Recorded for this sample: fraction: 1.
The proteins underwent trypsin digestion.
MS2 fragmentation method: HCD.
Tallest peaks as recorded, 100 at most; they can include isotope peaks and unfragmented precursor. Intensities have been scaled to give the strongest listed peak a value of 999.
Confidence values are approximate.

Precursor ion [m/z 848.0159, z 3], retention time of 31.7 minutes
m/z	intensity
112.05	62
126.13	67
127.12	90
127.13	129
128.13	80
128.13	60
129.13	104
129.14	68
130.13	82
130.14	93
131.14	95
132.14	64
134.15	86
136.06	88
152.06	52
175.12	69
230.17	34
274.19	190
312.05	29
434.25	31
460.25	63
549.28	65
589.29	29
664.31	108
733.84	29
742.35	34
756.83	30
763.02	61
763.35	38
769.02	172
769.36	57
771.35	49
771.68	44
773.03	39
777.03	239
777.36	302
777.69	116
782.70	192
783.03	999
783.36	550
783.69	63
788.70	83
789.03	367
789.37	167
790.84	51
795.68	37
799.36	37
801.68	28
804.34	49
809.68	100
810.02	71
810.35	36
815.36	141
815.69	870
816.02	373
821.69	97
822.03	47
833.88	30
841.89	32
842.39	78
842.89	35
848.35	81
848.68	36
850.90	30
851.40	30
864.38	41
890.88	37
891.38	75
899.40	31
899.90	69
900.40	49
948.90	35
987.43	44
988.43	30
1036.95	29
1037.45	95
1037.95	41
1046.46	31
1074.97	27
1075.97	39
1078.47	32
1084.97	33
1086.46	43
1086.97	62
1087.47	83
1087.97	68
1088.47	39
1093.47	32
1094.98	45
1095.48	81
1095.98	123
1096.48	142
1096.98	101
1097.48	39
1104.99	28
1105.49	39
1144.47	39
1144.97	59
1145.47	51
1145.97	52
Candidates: {"(+304.21)-EDDAES(+79.97)GGRRS(+79.97)EAEEGEVR": 0.99}
Molecular formula: C87[13C]7H155N29[15N]2O47P2
Mass error: -3.3 ppm
Share of listed intensity explained: 21%
Fragment matches: y2 at 274.19, precursor-H3PO4+++ at 815.36, tag reporter at 127.13, b3 at 664.31, tag reporter at 129.13, tag reporter at 131.14, tag reporter at 130.14, tag reporter at 127.12, tag reporter at 134.15, tag reporter at 130.13, tag reporter at 128.13, y16-H3PO4++ isotope at 891.38, y1 at 175.12, tag reporter at 129.14, tag reporter at 126.13, b2 at 549.28, tag reporter at 132.14, y4 at 460.25, tag reporter at 128.13, y14-H3PO4++ at 790.84, y7-H2O at 771.35, y9-H3PO4 at 987.43, b5 at 864.38, y16-H3PO4++ at 890.88, b1 at 434.25, y9-H3PO4 isotope at 988.43, y5 at 589.29